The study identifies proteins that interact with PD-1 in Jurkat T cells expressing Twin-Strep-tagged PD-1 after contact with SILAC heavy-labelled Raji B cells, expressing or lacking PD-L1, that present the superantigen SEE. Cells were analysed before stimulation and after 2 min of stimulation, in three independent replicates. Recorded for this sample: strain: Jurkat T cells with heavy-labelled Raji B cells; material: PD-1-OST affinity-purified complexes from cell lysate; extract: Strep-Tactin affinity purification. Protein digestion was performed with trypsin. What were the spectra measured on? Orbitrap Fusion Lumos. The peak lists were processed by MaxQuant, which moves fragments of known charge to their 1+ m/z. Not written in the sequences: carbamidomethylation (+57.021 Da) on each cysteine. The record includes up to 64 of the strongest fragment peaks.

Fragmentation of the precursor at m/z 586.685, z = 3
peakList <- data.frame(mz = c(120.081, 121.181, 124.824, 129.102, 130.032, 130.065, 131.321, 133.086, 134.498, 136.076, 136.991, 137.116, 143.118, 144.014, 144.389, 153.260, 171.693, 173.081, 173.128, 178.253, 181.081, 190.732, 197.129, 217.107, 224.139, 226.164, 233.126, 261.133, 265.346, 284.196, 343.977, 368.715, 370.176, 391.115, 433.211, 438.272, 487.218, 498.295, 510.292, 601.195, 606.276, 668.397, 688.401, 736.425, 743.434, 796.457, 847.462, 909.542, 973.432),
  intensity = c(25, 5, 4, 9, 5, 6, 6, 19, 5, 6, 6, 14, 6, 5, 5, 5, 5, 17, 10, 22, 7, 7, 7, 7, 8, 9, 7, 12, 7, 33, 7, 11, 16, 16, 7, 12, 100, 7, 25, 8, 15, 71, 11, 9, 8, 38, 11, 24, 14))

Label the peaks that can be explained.
284.196 -> y2, 498.295 -> y4, 668.397 -> y6, 796.457 -> y7, 909.542 -> y8, 688.401 -> y12++, 736.425 -> b6, 368.715 -> b6++, 120.081 -> Imm-F

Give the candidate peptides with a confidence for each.
FK(+8)VPQQILQGLVDVR(+10)
Chance of being right: 99%

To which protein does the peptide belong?
Monoacylglycerol lipase ABHD6 (ABHD6, Q9BV23), residues 222 to 236.

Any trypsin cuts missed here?
Missed sites: 0.

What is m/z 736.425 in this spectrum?
The m/z 736.425 peak is b6, meaning the first 6 residues (FKVPQQ), charge 1+.

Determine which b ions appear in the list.
b6.